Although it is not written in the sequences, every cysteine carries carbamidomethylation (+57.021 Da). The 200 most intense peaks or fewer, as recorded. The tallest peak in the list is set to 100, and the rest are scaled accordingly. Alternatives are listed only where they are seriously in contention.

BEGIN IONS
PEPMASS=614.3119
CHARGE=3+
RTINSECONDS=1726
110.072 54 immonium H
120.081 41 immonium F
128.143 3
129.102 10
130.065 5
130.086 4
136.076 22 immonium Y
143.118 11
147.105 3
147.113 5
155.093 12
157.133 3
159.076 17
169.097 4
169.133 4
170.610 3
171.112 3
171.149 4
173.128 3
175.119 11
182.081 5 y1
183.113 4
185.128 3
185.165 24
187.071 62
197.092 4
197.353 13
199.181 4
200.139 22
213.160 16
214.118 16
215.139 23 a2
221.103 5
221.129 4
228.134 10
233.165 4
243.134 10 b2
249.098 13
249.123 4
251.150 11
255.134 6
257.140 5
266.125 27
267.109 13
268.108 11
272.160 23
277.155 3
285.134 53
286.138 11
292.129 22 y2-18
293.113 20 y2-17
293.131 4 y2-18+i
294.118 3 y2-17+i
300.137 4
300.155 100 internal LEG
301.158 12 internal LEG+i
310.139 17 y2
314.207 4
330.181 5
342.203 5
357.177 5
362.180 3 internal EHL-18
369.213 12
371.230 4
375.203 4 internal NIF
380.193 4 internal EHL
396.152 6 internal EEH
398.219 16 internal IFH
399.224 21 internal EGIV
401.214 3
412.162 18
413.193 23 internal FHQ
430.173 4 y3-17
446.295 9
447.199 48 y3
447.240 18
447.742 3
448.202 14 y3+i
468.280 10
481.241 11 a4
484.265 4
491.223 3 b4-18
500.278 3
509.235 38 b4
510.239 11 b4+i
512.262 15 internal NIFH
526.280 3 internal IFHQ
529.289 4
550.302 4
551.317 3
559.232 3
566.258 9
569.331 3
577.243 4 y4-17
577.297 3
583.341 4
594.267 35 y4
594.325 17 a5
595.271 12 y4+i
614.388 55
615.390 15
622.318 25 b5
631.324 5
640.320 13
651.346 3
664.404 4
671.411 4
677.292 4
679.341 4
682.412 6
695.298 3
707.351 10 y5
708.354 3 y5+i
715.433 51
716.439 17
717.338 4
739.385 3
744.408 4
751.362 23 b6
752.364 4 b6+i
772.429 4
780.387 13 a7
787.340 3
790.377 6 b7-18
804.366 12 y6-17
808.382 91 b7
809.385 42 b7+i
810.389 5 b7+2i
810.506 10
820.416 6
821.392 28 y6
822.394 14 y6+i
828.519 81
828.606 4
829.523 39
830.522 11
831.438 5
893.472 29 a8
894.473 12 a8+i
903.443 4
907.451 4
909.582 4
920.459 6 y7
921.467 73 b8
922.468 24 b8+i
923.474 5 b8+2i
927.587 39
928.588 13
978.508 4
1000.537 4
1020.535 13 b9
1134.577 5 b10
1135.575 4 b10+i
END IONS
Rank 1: LEEHLEGIVNIFHQY (secure)
Modifications: none; Formula: C85H125N21O25; Calculated mass: 1839.9155 Da; Mass error: -0.9 ppm; Intensity explained: 51%; Cleavages seen: 12 of 14; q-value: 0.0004; Order not shown by the fragments: L1-E2, E3-H4

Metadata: The sample was prepared from Homo sapiens. Conditions of this sample: material: sputum. Proteins were digested with trypsin. These spectra were measured on Q Exactive HF.